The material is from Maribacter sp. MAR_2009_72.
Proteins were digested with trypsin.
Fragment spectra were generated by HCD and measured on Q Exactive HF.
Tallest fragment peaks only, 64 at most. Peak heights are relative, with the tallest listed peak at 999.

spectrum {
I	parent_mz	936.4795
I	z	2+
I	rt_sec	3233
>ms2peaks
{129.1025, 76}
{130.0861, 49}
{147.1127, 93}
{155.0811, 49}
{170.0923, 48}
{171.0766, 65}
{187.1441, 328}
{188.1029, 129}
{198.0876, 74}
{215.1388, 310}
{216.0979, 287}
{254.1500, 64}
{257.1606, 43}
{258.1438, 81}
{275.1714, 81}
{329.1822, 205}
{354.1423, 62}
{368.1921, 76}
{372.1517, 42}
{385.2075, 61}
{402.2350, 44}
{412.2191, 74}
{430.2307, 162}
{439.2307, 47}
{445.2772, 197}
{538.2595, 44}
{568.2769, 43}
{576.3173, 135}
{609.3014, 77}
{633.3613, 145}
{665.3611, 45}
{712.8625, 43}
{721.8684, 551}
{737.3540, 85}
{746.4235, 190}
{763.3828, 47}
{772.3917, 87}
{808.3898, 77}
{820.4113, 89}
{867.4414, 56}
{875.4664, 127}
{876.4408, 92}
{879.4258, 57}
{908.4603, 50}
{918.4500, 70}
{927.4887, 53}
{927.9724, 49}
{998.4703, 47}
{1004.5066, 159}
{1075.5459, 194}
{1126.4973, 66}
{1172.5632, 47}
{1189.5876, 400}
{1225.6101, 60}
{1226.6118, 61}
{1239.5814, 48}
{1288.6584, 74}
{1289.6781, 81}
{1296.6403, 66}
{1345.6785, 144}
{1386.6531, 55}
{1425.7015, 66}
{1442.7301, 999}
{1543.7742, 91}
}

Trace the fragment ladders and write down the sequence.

From precursor m/z 936.4795 and charge 2+, the neutral mass comes to 1870.944 Da.

y-ion series, C-terminus onward, starting at 19.018 (water plus a proton):
y1 147.1127: +128.0949 = K
y2 275.1714: +128.0587 = Q
y4 445.2772: +170.1058 = maybe A + V, or G + L/I; order not shown
y5 576.3173: +131.0401 = M
y7 746.4235: +170.1062 = maybe A + V, or G + L/I; order not shown
y8 875.4664: +129.0429 = E
y9 1004.5066: +129.0402 = E
y10 1075.5459: +71.0393 = A
y11 1189.5876: +114.0417 = N
y12 1288.6584: +99.0708 = V
y13 1345.6785: +57.0201 = G
y14 1442.7301: +97.0516 = P
y15 1543.7742: +101.0441 = T
Spacing between the final y ion and MH+: 328.18 = an unassigned stretch

b ions, from the N-terminus, starting at a proton (1.007):
b2 215.1388: +214.1315 = maybe L/I + T; order not shown
b3 329.1822: +114.0434 = N
b4 430.2307: +101.0485 = T
b? 1296.6403: +866.4096 = an unassigned stretch

Combined: (214.1315 Da)NTPGVNAEE(170.1062 Da)M(170.1058 Da)QK. These steps give only the mass of each gap.

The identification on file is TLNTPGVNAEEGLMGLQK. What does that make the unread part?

TL weighs 214.132, for the gap of 214.1315.
GL weighs 170.106, for the gap of 170.1062.
GL weighs 170.106, for the gap of 170.1058.
Total: 1870.946 Da calculated, 1870.944 Da from the precursor.

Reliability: confident, 99%
Interpreted peaks: 1442.73 is y14 | 721.87 is y14²⁺ | 1189.59 is y11 | 187.14 is a2 | 215.14 is b2 | 216.10 is int NT | 329.18 is b3 | 445.28 is y4 | 1075.55 is y10 | 746.42 is y7 | 430.23 is b4 | 1004.51 is y9 | 1345.68 is y13 | 576.32 is y5 | 188.10 is int NT-CO | 875.47 is y8 | 147.11 is y1 | 1543.77 is y15 | 820.41 is y16-H2O²⁺ | 772.39 is y15²⁺ | 275.17 is y2 | 258.14 is y2-NH3 | 129.10 is y1-H2O | 368.19 is int PGVN | 198.09 is int NT-H2O | 412.22 is b4-H2O | 1288.66 is y12 | 1425.70 is y14-NH3 | 1296.64 is b13 | 254.15 is int PGV | 927.97 is precursor-NH3²⁺ | 155.08 is int PG | 130.09 is y1-NH3 | 763.38 is y15-H2O²⁺ | 439.23 is int PGVNA | 1172.56 is y11-NH3 | 665.36 is b7-H2O | 402.24 is a4 | 257.16 is y2-H2O | 712.86 is y14-H2O²⁺